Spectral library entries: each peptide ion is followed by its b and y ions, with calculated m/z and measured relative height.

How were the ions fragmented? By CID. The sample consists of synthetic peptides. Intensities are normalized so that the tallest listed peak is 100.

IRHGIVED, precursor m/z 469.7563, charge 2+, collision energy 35
x: 263.087; y: 6; ion: y2
x: 270.192; y: 8; ion: b2
x: 289.182; y: 3; ion: b5++
x: 338.716; y: 15; ion: b6++
x: 362.156; y: 8; ion: y3
x: 403.238; y: 100; ion: b7++
x: 407.251; y: 4; ion: b3
x: 464.273; y: 2; ion: b4
x: 577.357; y: 28; ion: b5
x: 669.320; y: 11; ion: y6
x: 676.425; y: 41; ion: b6
x: 805.468; y: 2; ion: b7

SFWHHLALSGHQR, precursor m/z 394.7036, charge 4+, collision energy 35
x: 220.622; y: 1; ion: y3++
x: 235.108; y: 6; ion: b2
x: 292.649; y: 3; ion: y5++
x: 294.503; y: 1; ion: y8+++
x: 303.178; y: 3; ion: y2
x: 340.190; y: 4; ion: y9+++
x: 348.156; y: 1; ion: b5++
x: 349.191; y: 4; ion: y6++
x: 379.526; y: 2; ion: b10+++
x: 384.709; y: 4; ion: y7++
x: 385.876; y: 14; ion: y10+++
x: 404.698; y: 1; ion: b6++
x: 425.212; y: 2; ion: b11+++
x: 440.236; y: 2; ion: y3
x: 441.251; y: 2; ion: y8++
x: 447.902; y: 100; ion: y11+++
x: 497.258; y: 12; ion: y4
x: 509.781; y: 15; ion: y9++
x: 578.310; y: 4; ion: y10++
x: 584.290; y: 4; ion: y5
x: 697.374; y: 1; ion: y6

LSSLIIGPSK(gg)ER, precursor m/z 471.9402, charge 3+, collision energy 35
x: 175.119; y: 1; ion: y1
x: 201.123; y: 18; ion: b2
x: 304.162; y: 2; ion: y2
x: 365.696; y: 19; ion: y5++
x: 394.206; y: 39; ion: y6++
x: 401.239; y: 4; ion: b4
x: 450.749; y: 26; ion: y7++
x: 507.291; y: 27; ion: y8++
x: 514.324; y: 8; ion: b5
x: 546.299; y: 2; ion: y3
x: 563.833; y: 15; ion: y9++
x: 607.349; y: 100; ion: y10++
x: 627.408; y: 5; ion: b6
x: 633.331; y: 4; ion: y4
x: 650.865; y: 62; ion: y11++
x: 684.429; y: 2; ion: b7
x: 730.384; y: 9; ion: y5
x: 787.406; y: 15; ion: y6
x: 900.490; y: 5; ion: y7

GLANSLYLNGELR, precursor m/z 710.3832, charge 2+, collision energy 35
x: 242.150; y: 2; ion: b3
x: 288.203; y: 9; ion: y2
x: 356.193; y: 3; ion: b4
x: 417.246; y: 4; ion: y3
x: 443.225; y: 4; ion: b5
x: 474.267; y: 22; ion: y4
x: 556.309; y: 12; ion: b6
x: 588.310; y: 41; ion: y5
x: 589.812; y: 11; ion: y10++
x: 625.330; y: 11; ion: y11++
x: 701.394; y: 52; ion: y6
x: 719.372; y: 5; ion: b7
x: 832.456; y: 11; ion: b8
x: 864.457; y: 100; ion: y7
x: 946.499; y: 7; ion: b9
x: 977.541; y: 27; ion: y8
x: 1003.521; y: 2; ion: b10
x: 1064.573; y: 17; ion: y9
x: 1132.563; y: 5; ion: b11
x: 1178.616; y: 8; ion: y10
x: 1245.647; y: 5; ion: b12
x: 1249.654; y: 3; ion: y11

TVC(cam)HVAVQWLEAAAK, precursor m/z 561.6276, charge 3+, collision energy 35
x: 201.123; y: 5; ion: b2
x: 218.150; y: 4; ion: y2
x: 289.187; y: 3; ion: y3
x: 301.679; y: 2; ion: y6++
x: 334.663; y: 3; ion: b6++
x: 360.224; y: 11; ion: y4
x: 361.154; y: 2; ion: b3
x: 384.197; y: 14; ion: b7++
x: 394.719; y: 24; ion: y7++
x: 448.226; y: 49; ion: b8++
x: 458.748; y: 26; ion: y8++
x: 489.267; y: 58; ion: y5
x: 498.213; y: 1; ion: b4
x: 508.282; y: 15; ion: y9++
x: 541.266; y: 70; ion: b9++
x: 543.801; y: 5; ion: y10++
x: 597.281; y: 35; ion: b5
x: 602.351; y: 55; ion: y6
x: 661.864; y: 1; ion: y12++
x: 662.329; y: 13; ion: b11++
x: 668.318; y: 24; ion: b6
x: 697.848; y: 8; ion: b12++
x: 733.366; y: 32; ion: b13++
x: 741.880; y: 70; ion: y13++
x: 767.387; y: 31; ion: b7
x: 768.885; y: 14; ion: b14++
x: 788.430; y: 100; ion: y7
x: 791.414; y: 2; ion: y14++
x: 895.445; y: 28; ion: b8
x: 916.489; y: 13; ion: y8
x: 1015.557; y: 2; ion: y9
x: 1081.525; y: 4; ion: b9